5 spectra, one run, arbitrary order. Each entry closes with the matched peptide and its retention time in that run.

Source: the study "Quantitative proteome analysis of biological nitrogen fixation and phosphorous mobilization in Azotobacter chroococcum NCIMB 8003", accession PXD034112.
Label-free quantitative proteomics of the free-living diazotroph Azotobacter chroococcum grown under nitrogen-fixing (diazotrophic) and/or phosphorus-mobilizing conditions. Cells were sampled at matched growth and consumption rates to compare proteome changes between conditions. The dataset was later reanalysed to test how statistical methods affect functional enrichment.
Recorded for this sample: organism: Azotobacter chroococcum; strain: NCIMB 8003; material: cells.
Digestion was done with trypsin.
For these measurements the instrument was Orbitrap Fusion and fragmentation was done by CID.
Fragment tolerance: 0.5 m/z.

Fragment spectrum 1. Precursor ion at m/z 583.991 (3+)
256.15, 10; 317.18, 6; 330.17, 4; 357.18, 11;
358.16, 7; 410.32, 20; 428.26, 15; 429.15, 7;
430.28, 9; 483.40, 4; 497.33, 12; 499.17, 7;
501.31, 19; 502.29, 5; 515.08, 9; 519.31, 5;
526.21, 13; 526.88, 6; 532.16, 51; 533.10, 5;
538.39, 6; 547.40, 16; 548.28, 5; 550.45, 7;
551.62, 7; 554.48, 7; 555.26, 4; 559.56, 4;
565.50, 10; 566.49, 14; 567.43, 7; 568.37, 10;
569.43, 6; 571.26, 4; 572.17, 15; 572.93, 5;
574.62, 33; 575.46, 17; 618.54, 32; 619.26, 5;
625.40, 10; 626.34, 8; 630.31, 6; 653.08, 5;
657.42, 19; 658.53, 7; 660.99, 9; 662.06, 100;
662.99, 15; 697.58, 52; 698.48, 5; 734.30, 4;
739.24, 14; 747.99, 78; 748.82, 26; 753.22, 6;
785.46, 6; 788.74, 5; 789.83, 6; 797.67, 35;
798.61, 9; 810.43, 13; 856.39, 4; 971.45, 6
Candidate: GVVTASAGNHAQGVALAAR
Conf.: very strong, 99%
Fragment matches: 256.15 [b3+], 317.18 [y3+], 357.18 [b4+], 410.32 [b5-H2O+], 428.26 [b5+], 430.28 [y4+], 497.33 [y10++ or b6-H2O+], 501.31 [y5+], 502.29 [y5+ iso1], 532.16 [y17+++], 547.40 [b12++], 554.48 [y11++], 568.37 [b7-H2O+], 618.54 [y13++], 625.40 [b14++ or b8-H2O+], 657.42 [y7+], 658.53 [y7+ iso1], 660.99 [b15++], 662.06 [y14++], 697.58 [y15++], 747.99 [y16++], 785.46 [y8+], 797.67 [y17++]
RT (min): 35.1

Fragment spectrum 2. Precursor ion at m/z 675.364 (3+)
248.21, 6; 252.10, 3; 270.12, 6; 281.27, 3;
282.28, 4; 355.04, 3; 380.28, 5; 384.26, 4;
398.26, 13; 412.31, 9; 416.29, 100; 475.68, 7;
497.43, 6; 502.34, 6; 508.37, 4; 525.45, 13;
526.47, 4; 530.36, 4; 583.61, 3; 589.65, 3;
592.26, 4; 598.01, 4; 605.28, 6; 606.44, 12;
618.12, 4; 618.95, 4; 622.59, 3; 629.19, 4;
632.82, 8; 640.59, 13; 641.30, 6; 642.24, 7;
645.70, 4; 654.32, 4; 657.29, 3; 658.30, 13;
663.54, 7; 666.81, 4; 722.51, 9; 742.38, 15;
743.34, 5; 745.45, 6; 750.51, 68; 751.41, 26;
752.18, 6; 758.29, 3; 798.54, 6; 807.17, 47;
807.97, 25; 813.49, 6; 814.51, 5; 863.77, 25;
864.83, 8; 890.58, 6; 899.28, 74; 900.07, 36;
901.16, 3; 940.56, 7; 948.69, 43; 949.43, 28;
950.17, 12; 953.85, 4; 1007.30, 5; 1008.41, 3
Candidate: KVAIIGYGSQGHAHAC(cam)NLK
Conf.: very strong, 99%
Fragment matches: 412.31 [b4+], 508.37 [b5-NH3+], 525.45 [b5+], 526.47 [b5+ iso1], 605.28 [y5+], 606.44 [b12++], 640.59 [y12++], 742.38 [y6+], 743.34 [y6+ iso1], 745.45 [b7+], 750.51 [y14++], 807.17 [y15++], 813.49 [y7+], 863.77 [y16++], 899.28 [y17++], 948.69 [y18++]
RT (min): 28.6

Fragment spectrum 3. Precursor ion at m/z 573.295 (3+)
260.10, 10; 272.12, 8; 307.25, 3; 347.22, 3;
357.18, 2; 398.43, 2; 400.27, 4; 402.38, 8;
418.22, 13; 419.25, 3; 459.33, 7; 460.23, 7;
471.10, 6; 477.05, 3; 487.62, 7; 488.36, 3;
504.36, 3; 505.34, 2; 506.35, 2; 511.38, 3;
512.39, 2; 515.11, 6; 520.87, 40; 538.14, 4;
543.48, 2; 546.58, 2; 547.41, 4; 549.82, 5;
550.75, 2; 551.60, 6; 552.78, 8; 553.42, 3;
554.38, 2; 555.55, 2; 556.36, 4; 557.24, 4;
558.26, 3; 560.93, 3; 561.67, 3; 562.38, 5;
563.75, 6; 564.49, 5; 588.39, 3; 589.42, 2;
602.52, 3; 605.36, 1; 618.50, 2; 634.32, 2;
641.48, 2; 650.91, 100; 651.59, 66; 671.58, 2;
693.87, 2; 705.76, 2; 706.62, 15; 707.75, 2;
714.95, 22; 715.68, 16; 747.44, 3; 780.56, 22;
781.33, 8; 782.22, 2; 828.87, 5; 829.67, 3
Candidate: ASMQPVWDGKAFQPR
Conf.: very strong, 99%
Fragment matches: 402.38 [y7++], 418.22 [b4+], 419.25 [b4+ iso1], 515.11 [b5+], 520.87 [y13+++], 552.78 [y9++], 650.91 [y11++], 706.62 [y12-NH3++], 714.95 [y12++ or b13-H2O++], 780.56 [y13++]
RT (min): 50.9

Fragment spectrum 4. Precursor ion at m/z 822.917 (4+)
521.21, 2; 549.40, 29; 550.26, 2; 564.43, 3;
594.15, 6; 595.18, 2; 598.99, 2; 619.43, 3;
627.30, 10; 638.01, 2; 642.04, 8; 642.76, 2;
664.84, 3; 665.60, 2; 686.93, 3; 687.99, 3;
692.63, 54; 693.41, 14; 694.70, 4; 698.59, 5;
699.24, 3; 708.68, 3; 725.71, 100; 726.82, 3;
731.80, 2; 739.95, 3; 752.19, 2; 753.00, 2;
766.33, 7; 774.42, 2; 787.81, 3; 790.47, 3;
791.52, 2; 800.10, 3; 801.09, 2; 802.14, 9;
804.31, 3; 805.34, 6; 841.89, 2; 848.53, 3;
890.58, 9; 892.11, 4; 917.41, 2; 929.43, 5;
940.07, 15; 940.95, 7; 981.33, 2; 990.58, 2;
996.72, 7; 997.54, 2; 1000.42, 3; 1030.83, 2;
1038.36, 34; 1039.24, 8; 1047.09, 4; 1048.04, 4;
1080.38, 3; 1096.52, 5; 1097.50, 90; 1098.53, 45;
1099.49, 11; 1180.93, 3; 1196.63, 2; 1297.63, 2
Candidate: M(ox)KKTAEDYLGEPVTEAVITVPAYFNDSQR
Conf.: very strong, 98%
Fragment matches: 619.43 [y5+], 627.30 [b17+++], 642.04 [b11++], 766.33 [y6+], 790.47 [b14++], 890.58 [b16++], 929.43 [y7+], 940.07 [b17++], 996.72 [b18++], 1000.42 [y8+], 1047.09 [b19++], 1097.50 [y9+], 1098.53 [y9+ iso1], 1196.63 [y10+]
RT (min): 69.8

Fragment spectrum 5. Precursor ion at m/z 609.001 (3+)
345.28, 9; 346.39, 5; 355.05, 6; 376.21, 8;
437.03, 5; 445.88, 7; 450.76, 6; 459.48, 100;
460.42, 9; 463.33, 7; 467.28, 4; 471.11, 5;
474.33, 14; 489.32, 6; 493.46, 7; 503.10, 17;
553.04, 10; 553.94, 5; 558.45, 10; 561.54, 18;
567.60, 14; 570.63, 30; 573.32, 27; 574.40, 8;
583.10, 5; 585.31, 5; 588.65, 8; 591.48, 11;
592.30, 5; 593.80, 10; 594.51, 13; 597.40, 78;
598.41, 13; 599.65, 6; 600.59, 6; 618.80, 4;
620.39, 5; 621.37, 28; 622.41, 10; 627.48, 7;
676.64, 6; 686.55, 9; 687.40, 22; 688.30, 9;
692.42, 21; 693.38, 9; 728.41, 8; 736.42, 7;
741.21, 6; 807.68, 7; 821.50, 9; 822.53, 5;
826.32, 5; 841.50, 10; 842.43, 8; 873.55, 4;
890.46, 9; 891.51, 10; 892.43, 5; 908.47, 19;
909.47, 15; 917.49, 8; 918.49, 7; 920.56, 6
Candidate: QILHEVTSPQAFEGLR
Conf.: very strong, 99%
Fragment matches: 345.28 [y3+], 459.48 [y8++], 474.33 [y4+], 503.10 [y9++ or b9++], 558.45 [b10-H2O++], 567.60 [b10++], 621.37 [y5+ or b5+], 692.42 [y6+], 693.38 [y6+ iso1], 821.50 [b7+], 822.53 [b7+ iso1], 908.47 [b8+], 917.49 [y8+]
RT (min): 53.7